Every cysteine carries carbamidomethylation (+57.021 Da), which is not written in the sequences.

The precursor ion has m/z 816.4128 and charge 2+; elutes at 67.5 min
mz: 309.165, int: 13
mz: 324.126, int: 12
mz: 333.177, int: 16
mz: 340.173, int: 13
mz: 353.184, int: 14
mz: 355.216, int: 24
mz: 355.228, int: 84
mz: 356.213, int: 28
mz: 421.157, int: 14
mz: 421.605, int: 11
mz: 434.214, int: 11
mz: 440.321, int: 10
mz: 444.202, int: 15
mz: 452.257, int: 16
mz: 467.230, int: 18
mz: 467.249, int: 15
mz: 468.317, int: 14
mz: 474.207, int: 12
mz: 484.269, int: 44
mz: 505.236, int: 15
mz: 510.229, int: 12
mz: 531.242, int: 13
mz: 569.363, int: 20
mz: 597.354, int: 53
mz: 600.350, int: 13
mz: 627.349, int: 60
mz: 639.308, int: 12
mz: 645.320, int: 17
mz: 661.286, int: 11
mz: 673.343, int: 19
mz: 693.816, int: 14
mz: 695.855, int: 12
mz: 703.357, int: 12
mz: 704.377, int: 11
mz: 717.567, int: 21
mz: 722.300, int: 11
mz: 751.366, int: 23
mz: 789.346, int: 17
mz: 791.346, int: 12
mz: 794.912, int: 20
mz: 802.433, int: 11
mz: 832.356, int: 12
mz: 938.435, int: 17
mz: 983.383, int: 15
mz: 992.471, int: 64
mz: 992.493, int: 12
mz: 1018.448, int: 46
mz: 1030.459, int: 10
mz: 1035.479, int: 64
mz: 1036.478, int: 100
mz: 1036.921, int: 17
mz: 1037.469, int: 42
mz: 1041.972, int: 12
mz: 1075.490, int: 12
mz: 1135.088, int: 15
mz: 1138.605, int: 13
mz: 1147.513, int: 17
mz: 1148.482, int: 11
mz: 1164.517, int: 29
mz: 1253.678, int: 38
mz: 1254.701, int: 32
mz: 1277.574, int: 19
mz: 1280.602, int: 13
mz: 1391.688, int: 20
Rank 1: LQLLEPFDK[+43.0058]WDGK, 0.80; or LQLLEPFDKWDGK[+43.0058], 0.10
These differ only in where the modification sits.
Assigned peaks (best match): 355.228 b3, 356.213 LLE internal, 440.321 a4, 468.317 b4, 484.269 QLLE internal, 505.236 y4, 569.363 a5, 597.354 b5, 639.308 y10(2+), 695.855 y11(2+), 751.366 y12-NH3(2+), 791.346 y6, 832.356 PFDK[+43.0058]WD internal, 938.435 y7, 1018.448 y8-NH3, 1035.479 y8, 1147.513 y9-NH3, 1164.517 y9

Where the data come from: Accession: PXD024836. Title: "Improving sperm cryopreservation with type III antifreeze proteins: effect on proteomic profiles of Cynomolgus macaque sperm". Sample details: organism: Macaca fascicularis; material: sperm. Cleavage enzyme: trypsin. Measured on timsTOF Pro.